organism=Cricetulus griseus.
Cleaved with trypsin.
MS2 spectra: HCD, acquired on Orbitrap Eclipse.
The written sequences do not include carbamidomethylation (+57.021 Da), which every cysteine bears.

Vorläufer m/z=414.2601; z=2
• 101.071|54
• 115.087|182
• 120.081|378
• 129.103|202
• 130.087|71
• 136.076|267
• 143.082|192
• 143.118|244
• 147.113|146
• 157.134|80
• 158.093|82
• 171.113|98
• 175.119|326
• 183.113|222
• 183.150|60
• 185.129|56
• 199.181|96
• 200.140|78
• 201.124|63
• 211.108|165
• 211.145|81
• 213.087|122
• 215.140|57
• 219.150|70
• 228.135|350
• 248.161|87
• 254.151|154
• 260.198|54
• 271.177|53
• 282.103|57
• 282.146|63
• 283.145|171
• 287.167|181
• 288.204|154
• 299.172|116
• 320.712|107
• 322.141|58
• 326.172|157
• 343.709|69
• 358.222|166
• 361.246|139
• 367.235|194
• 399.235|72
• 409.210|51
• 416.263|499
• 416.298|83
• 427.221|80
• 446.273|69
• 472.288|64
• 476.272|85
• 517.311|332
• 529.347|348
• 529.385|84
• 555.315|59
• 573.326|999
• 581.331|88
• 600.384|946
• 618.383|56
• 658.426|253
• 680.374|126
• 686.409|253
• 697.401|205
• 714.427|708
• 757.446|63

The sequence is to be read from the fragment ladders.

The neutral mass is 826.506 Da for the 2+ precursor at m/z 414.2601.

y ladder (C-terminus first), start = water + proton (19.018):
y1 175.119: +156.101 = R
y2 288.204: +113.085 = L/I
y3 416.263: +128.059 = Q
y4 529.347: +113.084 = L/I
y5 600.384: +71.037 = A
y6 714.427: +114.043 = N
End of the y ladder to MH+: 113.09 = L/I

From the N-terminus, the b series, with one proton (1.007) as its origin:
b2 228.135: +227.128 = a gap (could be A + R, or L/I + N, or Q + V, in either order)
b3 299.172: +71.037 = A

Spectrum assigned to LNALQLR (calc. 826.502 Da). Note that the steps do not separate L from I.

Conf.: confident, 99%
Annotation: {"101.071": "immonium Q", "158.093": "y1-NH3", "175.119": "y1", "200.140": "a2", "211.108": "b2-NH3", "228.135": "b2", "271.177": "a3", "282.146": "b3-NH3", "288.204": "y2", "299.172": "b3", "399.235": "y3-NH3", "416.263": "y3", "529.347": "y4", "600.384": "y5", "697.401": "y6-NH3", "714.427": "y6"}
Probably mixed in: AALPDLTK (2+), giving b2 143.082, y1 147.113, y2 248.161, y3 361.246, y4 476.272, y5 573.326, b6 581.331, y6 686.409, y7 757.446